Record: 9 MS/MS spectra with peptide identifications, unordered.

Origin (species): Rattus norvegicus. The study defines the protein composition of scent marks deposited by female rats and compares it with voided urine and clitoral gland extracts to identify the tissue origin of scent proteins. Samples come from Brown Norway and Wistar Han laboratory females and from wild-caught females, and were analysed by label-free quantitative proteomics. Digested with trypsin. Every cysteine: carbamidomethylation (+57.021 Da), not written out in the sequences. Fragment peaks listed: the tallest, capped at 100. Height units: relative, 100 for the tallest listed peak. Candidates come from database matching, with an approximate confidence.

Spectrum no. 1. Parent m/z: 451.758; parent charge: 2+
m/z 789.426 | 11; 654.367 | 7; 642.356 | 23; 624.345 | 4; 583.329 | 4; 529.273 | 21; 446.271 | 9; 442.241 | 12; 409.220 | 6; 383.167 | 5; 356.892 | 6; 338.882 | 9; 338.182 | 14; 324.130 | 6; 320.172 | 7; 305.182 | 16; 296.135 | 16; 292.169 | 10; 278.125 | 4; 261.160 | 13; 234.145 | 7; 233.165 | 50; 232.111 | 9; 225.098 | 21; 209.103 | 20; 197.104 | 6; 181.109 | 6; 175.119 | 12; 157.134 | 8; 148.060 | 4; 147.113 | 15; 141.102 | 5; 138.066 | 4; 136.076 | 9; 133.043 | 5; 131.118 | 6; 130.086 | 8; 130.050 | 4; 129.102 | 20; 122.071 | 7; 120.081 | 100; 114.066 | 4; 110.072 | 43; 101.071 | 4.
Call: LFISHASK, probability 0.99
Calculated monoisotopic mass: 901.5022 Da
Share of listed intensity explained: 77%
Neutral mass: 901.501 Da
Peak assignments:
110.07	immonium H
120.08	immonium F
129.10	y1-H2O
130.09	y1-NH3
147.11	y1
181.11	int HA-CO
197.10	int SH-CO
209.10	int HA
225.10	int SH
233.17	a2
234.15	y2
261.16	b2
278.13	int SHA-H2O
296.14	int SHA
305.18	y3
320.17	int ISH-H2O
338.18	int ISH
383.17	int SHAS
409.22	int ISHA
442.24	y4
529.27	y5
624.35	y6-H2O
642.36	y6
789.43	y7

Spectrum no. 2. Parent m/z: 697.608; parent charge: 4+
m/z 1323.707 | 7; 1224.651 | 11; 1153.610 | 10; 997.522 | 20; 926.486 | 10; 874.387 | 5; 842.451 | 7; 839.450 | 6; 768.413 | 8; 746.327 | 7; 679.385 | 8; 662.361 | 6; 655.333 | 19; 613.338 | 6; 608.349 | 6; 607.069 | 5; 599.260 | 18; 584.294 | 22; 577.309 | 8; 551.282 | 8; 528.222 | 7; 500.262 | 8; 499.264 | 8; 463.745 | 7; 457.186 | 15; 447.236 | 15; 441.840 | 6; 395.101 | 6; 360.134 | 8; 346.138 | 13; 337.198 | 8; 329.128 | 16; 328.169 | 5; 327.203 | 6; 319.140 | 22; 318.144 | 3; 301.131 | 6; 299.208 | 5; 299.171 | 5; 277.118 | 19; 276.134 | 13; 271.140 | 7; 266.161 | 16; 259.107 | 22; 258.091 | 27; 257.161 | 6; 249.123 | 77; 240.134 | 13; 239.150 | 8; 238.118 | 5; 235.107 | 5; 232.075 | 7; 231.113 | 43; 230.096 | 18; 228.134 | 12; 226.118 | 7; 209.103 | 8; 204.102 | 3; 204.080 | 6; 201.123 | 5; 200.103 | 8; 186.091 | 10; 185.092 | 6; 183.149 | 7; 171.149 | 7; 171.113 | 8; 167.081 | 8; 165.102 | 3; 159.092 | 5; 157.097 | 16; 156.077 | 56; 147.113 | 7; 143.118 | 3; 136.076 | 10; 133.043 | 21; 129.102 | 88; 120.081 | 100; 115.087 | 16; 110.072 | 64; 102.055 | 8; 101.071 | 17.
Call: EFSPCAQAAFQKVVAGVASALAHKYH, probability 0.99
Calculated monoisotopic mass: 2786.3963 Da
Share of listed intensity explained: 82%
Neutral mass: 2786.403 Da
Peak assignments:
101.07	immonium Q
102.06	a1
110.07	immonium H
120.08	immonium F
129.10	int GV-CO
133.04	immonium C(cam)
136.08	immonium Y
143.12	int VA-CO
156.08	y1
157.10	int GV
167.08	int SP-H2O
171.11	int VA
185.09	int SP
200.10	int AQ
204.08	int CA-CO
209.10	int AH
228.13	int VAG
230.10	int PC-CO
232.08	int CA
235.11	int FS
249.12	a2
257.16	int QK
258.09	int PC
259.11	b2-H2O
266.16	int HK
271.14	int AQA
276.13	int FQ
277.12	b2
299.17	int AGVA
301.13	y2-H2O
319.14	y2
327.20	int VVAG
328.17	y5^2
329.13	int PCA
337.20	int AHK
346.14	b3-H2O
360.13	int CAQ
447.24	y3
457.19	int PCAQ
463.75	y8^2
499.26	y9^2
500.26	int AHKY
528.22	int PCAQA
577.31	y11^2
584.29	y4
599.26	int PCAQAA
655.33	y5
662.36	y13^2
768.41	y6
839.45	y7
926.49	y8
997.52	y9
1153.61	y11
1224.65	y12
1323.71	y13

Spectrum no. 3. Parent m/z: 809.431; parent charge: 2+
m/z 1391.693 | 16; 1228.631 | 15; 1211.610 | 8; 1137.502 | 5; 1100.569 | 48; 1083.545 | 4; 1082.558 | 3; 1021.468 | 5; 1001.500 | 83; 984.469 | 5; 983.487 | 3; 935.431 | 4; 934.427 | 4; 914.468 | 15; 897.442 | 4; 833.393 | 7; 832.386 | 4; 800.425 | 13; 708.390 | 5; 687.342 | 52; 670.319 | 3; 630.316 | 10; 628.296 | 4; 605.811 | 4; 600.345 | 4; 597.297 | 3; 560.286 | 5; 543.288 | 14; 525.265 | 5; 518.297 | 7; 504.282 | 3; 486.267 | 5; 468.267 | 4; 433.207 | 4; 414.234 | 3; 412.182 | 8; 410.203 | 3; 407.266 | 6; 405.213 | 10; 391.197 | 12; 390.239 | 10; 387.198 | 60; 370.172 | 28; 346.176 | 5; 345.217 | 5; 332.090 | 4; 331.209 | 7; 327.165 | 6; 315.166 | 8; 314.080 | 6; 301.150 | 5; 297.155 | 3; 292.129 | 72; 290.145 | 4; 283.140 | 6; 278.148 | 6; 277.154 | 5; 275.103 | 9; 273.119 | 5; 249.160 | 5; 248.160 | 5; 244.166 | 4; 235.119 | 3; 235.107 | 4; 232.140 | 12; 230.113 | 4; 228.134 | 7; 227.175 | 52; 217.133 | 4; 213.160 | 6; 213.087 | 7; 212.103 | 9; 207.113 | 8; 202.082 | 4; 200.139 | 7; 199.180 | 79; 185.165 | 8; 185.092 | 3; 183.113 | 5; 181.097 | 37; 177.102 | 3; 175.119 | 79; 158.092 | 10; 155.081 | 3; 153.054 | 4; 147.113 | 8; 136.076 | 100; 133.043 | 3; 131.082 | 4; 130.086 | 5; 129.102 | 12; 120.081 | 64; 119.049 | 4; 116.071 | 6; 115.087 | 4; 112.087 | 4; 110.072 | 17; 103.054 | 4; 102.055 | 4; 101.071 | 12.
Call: LIYQVSNLGSGVPDR, probability 0.99
Calculated monoisotopic mass: 1616.8522 Da
Share of listed intensity explained: 71%
Neutral mass: 1616.847 Da
Peak assignments:
101.07	immonium Q
112.09	immonium R-NH3
136.08	immonium Y
158.09	y1-NH3
175.12	y1
185.09	int PD-CO
199.18	a2
200.14	int QV-CO
202.08	int SN
213.09	int PD
227.18	b2
228.13	int QV
249.16	int IY-CO
273.12	y2-NH3
277.15	int IY
283.14	int VSN-H2O
290.15	y2
292.13	int YQ
297.16	int QVS-H2O
301.15	int VSN
315.17	int QVS
370.17	y3-NH3
387.20	y3
390.24	b3
391.20	int YQV
405.21	int IYQ
414.23	int VSNL
486.27	y4
504.28	int IYQV
518.30	b4
543.29	y5
600.35	b5-NH3
605.81	y12-H2O^2
630.32	y6
670.32	y7-NH3
687.34	y7
800.43	y8
897.44	y9-NH3
914.47	y9
983.49	y10-H2O
984.47	y10-NH3
1001.50	y10
1082.56	y11-H2O
1083.55	y11-NH3
1100.57	y11
1211.61	y12-NH3
1228.63	y12
1391.69	y13

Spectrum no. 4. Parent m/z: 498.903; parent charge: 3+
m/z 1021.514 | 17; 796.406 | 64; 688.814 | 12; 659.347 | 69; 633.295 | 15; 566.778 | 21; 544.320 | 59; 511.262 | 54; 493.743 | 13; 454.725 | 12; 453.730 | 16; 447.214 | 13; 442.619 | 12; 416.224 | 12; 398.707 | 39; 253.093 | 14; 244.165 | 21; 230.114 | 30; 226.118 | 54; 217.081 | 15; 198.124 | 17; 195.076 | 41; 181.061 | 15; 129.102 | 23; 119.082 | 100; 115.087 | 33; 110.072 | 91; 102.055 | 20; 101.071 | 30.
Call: TQDEPQHDSGRPK, probability 0.99
Calculated monoisotopic mass: 1493.6859 Da
Share of listed intensity explained: 71%
Neutral mass: 1493.687 Da
Peak assignments:
101.07	immonium Q
102.06	immonium E
110.07	immonium H
129.10	y1-H2O
198.12	int PQ-CO
226.12	int PQ
230.11	b2
244.17	y2
253.09	int HD
398.71	y7^2
453.73	y8-H2O^2
511.26	y9^2
544.32	y5
566.78	y10-H2O^2
633.30	y11^2
659.35	y6
688.81	y12-NH3^2
796.41	y7
1021.51	y9

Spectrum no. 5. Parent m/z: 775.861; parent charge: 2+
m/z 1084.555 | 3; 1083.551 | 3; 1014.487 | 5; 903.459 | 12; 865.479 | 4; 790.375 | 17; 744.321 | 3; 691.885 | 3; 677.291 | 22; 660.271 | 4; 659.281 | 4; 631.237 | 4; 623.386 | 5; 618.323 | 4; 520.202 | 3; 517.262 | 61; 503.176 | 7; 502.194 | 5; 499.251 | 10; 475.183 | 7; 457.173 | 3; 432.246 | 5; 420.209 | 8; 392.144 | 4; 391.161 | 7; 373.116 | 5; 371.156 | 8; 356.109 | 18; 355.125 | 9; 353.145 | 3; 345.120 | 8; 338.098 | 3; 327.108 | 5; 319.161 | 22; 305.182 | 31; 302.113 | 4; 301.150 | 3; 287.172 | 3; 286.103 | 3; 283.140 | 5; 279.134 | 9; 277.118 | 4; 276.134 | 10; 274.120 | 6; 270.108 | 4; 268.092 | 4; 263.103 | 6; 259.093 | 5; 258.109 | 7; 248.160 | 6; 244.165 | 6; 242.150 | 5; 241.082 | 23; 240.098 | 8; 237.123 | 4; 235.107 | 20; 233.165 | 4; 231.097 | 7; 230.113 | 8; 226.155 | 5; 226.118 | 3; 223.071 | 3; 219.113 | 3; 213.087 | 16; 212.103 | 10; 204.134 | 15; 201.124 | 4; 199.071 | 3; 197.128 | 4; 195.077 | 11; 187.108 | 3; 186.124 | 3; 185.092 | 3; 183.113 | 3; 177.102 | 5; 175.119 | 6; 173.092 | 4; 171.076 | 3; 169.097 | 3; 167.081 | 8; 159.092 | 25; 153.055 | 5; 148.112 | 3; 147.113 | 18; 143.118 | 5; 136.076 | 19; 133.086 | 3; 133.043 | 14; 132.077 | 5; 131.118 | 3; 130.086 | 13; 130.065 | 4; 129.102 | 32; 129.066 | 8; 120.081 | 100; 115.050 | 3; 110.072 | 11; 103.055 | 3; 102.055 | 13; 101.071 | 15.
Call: QEDFQLLCPDGTK, probability 0.99
Calculated monoisotopic mass: 1549.7083 Da
Share of listed intensity explained: 63%
Neutral mass: 1549.707 Da
Peak assignments:
101.07	a1
102.06	immonium E
120.08	immonium F
129.10	y1-H2O
130.09	y1-NH3
133.04	immonium C(cam)
147.11	y1
185.09	int PD-CO
213.09	int PD
230.11	a2
235.11	int DF-CO
240.10	b2-H2O
241.08	b2-NH3
242.15	int QL
248.16	y2
258.11	b2
263.10	int DF
270.11	int PDG
274.12	int LC
276.13	int FQ
287.17	y3-H2O
305.18	y3
355.13	b3-H2O
356.11	b3-NH3
371.16	int PDGT
373.12	int CPD
391.16	int DFQ
392.14	int EDF
420.21	y4
499.25	y5-H2O
502.19	b4-H2O
503.18	b4-NH3
517.26	y5
520.20	b4
631.24	b5-NH3
659.28	y6-H2O
660.27	y6-NH3
677.29	y6
744.32	b6-NH3
790.38	y7
903.46	y8
1014.49	y9-NH3

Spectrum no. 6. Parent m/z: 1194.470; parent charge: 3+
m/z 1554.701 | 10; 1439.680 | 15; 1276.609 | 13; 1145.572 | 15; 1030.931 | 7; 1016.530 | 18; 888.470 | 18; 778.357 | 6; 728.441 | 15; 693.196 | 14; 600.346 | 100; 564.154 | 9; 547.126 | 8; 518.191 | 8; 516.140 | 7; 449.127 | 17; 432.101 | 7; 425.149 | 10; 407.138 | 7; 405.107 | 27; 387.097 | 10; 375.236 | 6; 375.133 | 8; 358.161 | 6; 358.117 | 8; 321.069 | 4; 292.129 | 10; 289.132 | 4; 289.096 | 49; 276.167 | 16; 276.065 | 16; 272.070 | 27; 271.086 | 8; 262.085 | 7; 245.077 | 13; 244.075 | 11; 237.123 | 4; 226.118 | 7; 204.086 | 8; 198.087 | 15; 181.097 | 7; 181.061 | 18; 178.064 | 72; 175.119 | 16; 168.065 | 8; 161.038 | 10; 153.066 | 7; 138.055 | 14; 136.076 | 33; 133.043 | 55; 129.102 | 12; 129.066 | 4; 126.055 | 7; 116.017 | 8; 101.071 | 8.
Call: CQCDELCTYYQSCCVDYMEQCKPQVTR, probability 0.99
Calculated monoisotopic mass: 3580.3954 Da
Share of listed intensity explained: 75%
Neutral mass: 3580.388 Da
Peak assignments:
101.07	immonium Q
133.04	a1
136.08	immonium Y
175.12	y1
226.12	int PQ
244.08	int CT-H2O
245.08	int DE
262.09	int CT
271.09	b2-H2O
272.07	b2-NH3
276.07	int CD
276.17	y2
289.10	b2
289.13	int CK
292.13	int YQ
321.07	int CC
358.16	int DEL
375.13	int CVD
375.24	y3
387.10	int CDE-H2O
405.11	int CDE
407.14	int CTY-H2O
425.15	int CTY
432.10	b3-NH3
449.13	b3
518.19	int CDEL
547.13	b4-NH3
564.15	b4
600.35	y5
693.20	b5
728.44	y6
888.47	y7
1016.53	y8
1030.93	y16^2
1145.57	y9
1276.61	y10
1439.68	y11
1554.70	y12

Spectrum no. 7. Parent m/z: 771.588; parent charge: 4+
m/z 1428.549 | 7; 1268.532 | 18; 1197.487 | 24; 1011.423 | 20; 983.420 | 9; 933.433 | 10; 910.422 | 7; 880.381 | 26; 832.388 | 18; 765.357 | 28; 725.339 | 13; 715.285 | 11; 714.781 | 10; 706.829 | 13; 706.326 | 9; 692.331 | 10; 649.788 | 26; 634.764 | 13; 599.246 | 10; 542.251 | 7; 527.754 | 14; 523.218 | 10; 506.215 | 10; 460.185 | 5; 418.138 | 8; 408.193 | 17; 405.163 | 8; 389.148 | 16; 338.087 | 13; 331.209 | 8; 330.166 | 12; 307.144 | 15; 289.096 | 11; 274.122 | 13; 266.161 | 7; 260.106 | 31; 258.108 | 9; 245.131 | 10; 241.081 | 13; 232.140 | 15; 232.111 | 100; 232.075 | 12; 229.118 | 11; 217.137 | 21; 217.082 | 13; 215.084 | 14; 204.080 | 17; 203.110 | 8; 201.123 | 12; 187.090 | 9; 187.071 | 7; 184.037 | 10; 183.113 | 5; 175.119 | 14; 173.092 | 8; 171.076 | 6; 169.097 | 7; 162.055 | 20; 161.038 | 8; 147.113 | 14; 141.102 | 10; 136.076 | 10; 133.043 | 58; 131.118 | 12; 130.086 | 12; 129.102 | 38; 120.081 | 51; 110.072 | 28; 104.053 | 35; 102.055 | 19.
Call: CVEAHKEEVTDLMLCAGEMDGGKDTCK, probability 0.99
Calculated monoisotopic mass: 3082.3174 Da
Share of listed intensity explained: 73%
Neutral mass: 3082.323 Da
Peak assignments:
102.06	immonium E
104.05	immonium M
110.07	immonium H
129.10	y1-H2O
130.09	y1-NH3
133.04	a1
147.11	y1
183.11	int VT-H2O
187.07	int GE
201.12	int VT
204.08	int CA-CO
217.08	int TD
217.14	int LM-CO
229.12	int VE
232.08	int CA
232.11	a2
245.13	int LM
258.11	int AGE
260.11	b2
266.16	int HK
274.12	int LC
289.10	int CAG
307.14	y2
330.17	int EVT
389.15	b3
405.16	int MLC
408.19	y3
418.14	int CAGE
460.19	b4
506.22	y9^2
523.22	y4
599.25	y11^2
634.76	y12^2
649.79	b11^2
706.33	b12^2
706.83	b12^2 iso1
714.78	y13^2
715.29	y13^2 iso1
725.34	b6
765.36	y7
880.38	y8
983.42	b8
1011.42	y9
1197.49	y11
1268.53	y12
1428.55	y13

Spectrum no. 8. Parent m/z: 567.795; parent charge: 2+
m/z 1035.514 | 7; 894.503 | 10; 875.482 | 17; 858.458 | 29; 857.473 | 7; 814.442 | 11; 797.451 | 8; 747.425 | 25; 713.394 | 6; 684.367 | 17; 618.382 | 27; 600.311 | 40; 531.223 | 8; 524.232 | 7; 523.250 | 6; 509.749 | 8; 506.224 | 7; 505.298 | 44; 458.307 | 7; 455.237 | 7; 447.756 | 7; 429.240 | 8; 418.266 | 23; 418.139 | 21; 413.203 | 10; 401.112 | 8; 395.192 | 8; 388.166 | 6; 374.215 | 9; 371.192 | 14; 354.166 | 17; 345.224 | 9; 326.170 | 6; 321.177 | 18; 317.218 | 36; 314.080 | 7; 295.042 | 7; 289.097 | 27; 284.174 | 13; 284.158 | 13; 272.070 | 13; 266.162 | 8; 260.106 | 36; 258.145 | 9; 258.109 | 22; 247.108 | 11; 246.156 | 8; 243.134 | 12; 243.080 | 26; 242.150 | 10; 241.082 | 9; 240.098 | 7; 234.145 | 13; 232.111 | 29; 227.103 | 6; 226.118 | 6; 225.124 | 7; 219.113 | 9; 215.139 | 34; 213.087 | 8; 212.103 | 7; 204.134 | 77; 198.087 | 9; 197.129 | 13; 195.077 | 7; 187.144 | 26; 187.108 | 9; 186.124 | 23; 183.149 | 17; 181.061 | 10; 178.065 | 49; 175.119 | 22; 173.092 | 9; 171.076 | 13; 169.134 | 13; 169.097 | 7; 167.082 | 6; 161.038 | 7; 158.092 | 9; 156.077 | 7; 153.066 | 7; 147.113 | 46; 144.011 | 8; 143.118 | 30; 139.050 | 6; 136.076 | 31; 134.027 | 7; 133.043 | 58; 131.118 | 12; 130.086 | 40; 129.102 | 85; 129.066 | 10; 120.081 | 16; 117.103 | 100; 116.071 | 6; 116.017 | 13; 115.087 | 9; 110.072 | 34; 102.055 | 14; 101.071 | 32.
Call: VCQELSTLGK, probability 0.99
Calculated monoisotopic mass: 1133.5751 Da
Share of listed intensity explained: 42%
Neutral mass: 1133.575 Da
Peak assignments:
101.07	immonium Q
102.06	immonium E
129.10	y1-H2O
130.09	y1-NH3
133.04	immonium C(cam)
147.11	y1
186.12	y2-H2O
187.11	y2-NH3
204.13	y2
232.11	a2
260.11	b2
317.22	y3
371.19	int QEL
374.22	y7^2
388.17	b3
418.14	int CQE
418.27	y4
429.24	y8-H2O^2
505.30	y5
509.75	y9-NH3^2
531.22	int CQEL
618.38	y6
747.43	y7
857.47	y8-H2O
858.46	y8-NH3
875.48	y8
1035.51	y9

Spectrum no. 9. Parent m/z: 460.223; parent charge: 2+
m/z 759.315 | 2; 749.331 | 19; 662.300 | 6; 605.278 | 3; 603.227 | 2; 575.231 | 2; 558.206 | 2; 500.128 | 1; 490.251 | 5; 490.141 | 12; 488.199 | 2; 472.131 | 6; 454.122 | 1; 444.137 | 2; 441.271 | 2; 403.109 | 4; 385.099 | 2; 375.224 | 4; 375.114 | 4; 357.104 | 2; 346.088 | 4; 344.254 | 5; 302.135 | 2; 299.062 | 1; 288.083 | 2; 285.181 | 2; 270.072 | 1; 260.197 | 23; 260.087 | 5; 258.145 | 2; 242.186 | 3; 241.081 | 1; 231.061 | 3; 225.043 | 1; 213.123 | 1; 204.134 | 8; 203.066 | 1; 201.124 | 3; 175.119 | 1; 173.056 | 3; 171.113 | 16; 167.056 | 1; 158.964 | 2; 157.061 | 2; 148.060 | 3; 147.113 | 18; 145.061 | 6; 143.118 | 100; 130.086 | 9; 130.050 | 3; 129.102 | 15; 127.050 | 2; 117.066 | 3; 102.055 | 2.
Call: GLSGDDDLK, probability 0.99
Calculated monoisotopic mass: 918.4294 Da
Share of listed intensity explained: 78%
Neutral mass: 918.431 Da
Peak assignments:
117.07	int SG-CO
127.05	int SG-H2O
129.10	y1-H2O
130.09	y1-NH3
143.12	a2
145.06	int SG
147.11	y1
171.11	b2
173.06	int GD
201.12	int LS
203.07	int DD-CO
231.06	int DD
242.19	y2-H2O
258.15	b3
260.09	int SGD
260.20	y2
288.08	int GDD
346.09	int DDD
375.11	int SGDD
375.22	y3
403.11	int GDDD
490.25	y4
605.28	y5
662.30	y6
749.33	y7